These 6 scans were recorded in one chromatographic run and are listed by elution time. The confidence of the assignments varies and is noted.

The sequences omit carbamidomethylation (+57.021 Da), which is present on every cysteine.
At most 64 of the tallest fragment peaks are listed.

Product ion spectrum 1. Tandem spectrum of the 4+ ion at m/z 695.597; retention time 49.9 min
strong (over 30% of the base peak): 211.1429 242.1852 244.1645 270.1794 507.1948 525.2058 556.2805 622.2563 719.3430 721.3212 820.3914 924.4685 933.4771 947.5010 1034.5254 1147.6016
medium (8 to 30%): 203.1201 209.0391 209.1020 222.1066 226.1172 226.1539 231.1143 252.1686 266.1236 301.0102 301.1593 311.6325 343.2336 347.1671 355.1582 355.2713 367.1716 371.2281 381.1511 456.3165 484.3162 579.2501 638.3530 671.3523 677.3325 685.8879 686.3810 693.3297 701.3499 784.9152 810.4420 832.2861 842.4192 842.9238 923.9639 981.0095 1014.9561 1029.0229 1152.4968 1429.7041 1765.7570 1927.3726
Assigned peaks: 244.1645 y_2, 810.4420 y_8, 947.5010 y_9, 671.3523 y_13^2, 784.9152 y_15^2, 842.4192 y_16^2, 923.9639 y_17^2, 1029.0229 y_19^2, 525.2058 b_6, 622.2563 b_7, 311.6325 b_7^2, 721.3212 b_8, 226.1539 y_2-H2O, 507.1948 b_6-H2O, 693.3297 a_8, 266.1236 internal HAG, 367.1716 internal TAGH, 371.2281 internal LGSL, 381.1511 internal HAGD, 842.9238 y_16^2+i, 924.4685 y_17^2+i
Peptide: GSHAGDPVPLYDNLGSLHHSITAGHPK with an M+2 precursor (confidence 0.90)
Theoretical neutral mass: 2776.3681 Da | Intensity explained: 35% | Organism: Nitrospira moscoviensis | Precursor neutral mass: 2778.359 Da (M+2 peak)

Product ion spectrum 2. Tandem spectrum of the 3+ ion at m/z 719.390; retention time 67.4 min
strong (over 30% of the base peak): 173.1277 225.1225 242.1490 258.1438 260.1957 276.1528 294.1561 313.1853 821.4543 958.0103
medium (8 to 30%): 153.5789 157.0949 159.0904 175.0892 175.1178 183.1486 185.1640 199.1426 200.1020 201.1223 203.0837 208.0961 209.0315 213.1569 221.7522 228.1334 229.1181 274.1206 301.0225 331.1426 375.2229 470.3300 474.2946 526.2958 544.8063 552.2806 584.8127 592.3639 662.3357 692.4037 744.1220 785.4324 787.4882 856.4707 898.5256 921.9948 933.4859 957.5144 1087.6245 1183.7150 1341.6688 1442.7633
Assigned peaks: 276.1528 y_2, 375.2229 y_3, 474.2946 y_4, 1183.7150 y_10, 592.3639 y_10^2, 692.4037 y_12^2, 785.4324 y_14^2, 856.4707 y_16^2, 921.9948 y_17^2, 957.5144 y_18^2, 242.1490 b_2, 313.1853 b_3, 258.1438 y_2-H2O, 225.1225 b_2-NH3, 200.1020 internal AAG, 274.1206 internal AMA, 331.1426 internal QAM, 958.0103 y_18^2+i
Peptide: LQAMAAGEAEPRPLFVVVEK with an M+1 precursor (confidence 0.90)
Theoretical neutral mass: 2154.1507 Da | Intensity explained: 45% | Organism: Nitrospira moscoviensis | Precursor neutral mass: 2155.148 Da (M+1 peak)

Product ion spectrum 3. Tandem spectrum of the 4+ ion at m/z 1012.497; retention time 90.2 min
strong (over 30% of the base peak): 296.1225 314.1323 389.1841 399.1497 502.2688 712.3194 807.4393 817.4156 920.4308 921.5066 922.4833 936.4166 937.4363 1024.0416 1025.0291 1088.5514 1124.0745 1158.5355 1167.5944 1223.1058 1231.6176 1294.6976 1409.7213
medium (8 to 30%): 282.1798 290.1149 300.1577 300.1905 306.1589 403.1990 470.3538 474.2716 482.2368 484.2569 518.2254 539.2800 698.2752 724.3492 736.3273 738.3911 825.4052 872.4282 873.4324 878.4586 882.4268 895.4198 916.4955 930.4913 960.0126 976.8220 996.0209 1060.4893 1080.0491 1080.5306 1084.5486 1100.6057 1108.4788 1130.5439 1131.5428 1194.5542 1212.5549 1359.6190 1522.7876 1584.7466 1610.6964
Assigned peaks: 807.4393 y_7, 922.4833 y_8, 817.4156 y_14^2, 916.4955 y_16^2, 960.0126 y_17^2, 1024.0416 y_19^2, 1088.5514 y_20^2, 1124.0745 y_21^2, 1167.5944 y_22^2, 1231.6176 y_23^2, 482.2368 b_5, 712.3194 b_7, 825.4052 b_8, 882.4268 b_9, 1158.5355 b_11, 736.3273 b_14^2, 1584.7466 b_15, 1080.5306 b_31^3, 539.2800 y_5-H2O, 1080.0491 y_20-NH3^2, 1223.1058 y_23-NH3^2, 1130.5439 a_11, 296.1225 internal PDT-H2O, 314.1323 internal PDT, 1131.5428 a_11+i
Peptide: SGTVHTELGEFPDTLQSAEGASVVVMIRPDDIHAVPDR with an M+1 precursor (confidence 0.90)
Theoretical neutral mass: 4044.9851 Da | Intensity explained: 43% | Organism: Nitrospira moscoviensis | Precursor neutral mass: 4045.959 Da (M+1 peak)

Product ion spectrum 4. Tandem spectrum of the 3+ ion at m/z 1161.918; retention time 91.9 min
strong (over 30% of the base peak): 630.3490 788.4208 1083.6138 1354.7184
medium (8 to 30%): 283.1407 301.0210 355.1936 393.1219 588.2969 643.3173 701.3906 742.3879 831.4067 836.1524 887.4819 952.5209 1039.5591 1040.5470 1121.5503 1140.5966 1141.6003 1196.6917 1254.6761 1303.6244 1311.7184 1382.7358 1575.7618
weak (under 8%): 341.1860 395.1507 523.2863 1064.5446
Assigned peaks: 630.3490 y_6, 701.3906 y_7, 788.4208 y_8, 887.4819 y_9, 1083.6138 y_11, 1196.6917 y_12, 1311.7184 y_13, 1382.7358 y_14, 588.2969 b_6, 1121.5503 b_11, 1575.7618 b_17, 355.1936 internal GPSL
Peptide: KSDASVAFSDIGPTAGAGN[+0.9840]GPSLADLPVVSAPSGTLR (confidence 0.85)
Theoretical neutral mass: 3482.7529 Da | Intensity explained: 52% | Organism: Nitrospira moscoviensis | Precursor neutral mass: 3482.732 Da

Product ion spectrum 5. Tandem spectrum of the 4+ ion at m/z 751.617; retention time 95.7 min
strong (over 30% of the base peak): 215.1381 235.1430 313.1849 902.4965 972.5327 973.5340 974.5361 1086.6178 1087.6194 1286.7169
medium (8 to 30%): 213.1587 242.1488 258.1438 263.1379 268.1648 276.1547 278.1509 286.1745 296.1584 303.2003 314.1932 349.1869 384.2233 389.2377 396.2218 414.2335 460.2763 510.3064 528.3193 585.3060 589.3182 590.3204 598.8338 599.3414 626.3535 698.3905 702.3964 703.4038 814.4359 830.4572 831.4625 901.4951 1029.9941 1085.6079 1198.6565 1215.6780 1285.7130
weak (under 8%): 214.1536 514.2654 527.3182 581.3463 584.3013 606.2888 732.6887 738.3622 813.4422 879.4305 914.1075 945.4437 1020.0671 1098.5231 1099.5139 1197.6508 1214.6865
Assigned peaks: 278.1509 y_2, 349.1869 y_3, 606.2888 y_5, 879.4305 y_16^2, 1029.9941 y_19^2, 1098.5231 y_20^2, 732.6887 y_20^3, 263.1379 b_2, 235.1430 a_2
Peptide: VYLVEAMHGIMPNEDRDAAAIVEQAMK with an M+2 precursor (confidence 0.65)
Precursor neutral mass: 3002.439 Da (M+2 peak)

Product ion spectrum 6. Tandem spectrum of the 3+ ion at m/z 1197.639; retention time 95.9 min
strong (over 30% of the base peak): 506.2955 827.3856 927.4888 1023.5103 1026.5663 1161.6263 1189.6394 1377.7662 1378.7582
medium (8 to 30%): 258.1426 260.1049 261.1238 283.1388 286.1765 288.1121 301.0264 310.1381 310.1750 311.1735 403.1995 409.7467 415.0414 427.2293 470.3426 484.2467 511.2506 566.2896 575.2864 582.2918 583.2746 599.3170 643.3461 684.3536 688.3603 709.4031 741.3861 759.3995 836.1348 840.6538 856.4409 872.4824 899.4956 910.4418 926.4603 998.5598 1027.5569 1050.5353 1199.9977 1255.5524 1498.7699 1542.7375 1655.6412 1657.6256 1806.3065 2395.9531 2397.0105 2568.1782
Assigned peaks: 310.1750 y_2, 506.2955 y_4, 1377.7662 y_13, 709.4031 b_6, 927.4888 b_8, 1026.5663 b_9, 1189.6394 b_10, 1498.7699 b_13, 741.3861 b_13-NH3^2, 258.1426 internal SGL, 310.1381 internal PPD, 566.2896 internal PPDAGK, 1378.7582 y_13+i
Peptide: RPLNVEAFVYPPDAGKTNEIPYGSGLIAIPVYK with an M+2 precursor (confidence 0.75) / RPLNVEAFVYPPDAGKTN[+0.9840]EIPYGSGLIAIPVYK with an M+1 precursor (confidence 0.15)
A deamidated peptide is hard to tell from a heavier isotope of the unmodified one.
Organism: Nitrospira moscoviensis | Precursor neutral mass: 3589.895 Da (M+2 peak)

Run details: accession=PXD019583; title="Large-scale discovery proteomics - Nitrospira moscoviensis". Sample from Nitrospira moscoviensis. Digestion of the proteins employed trypsin. Instrument of acquisition: Q Exactive.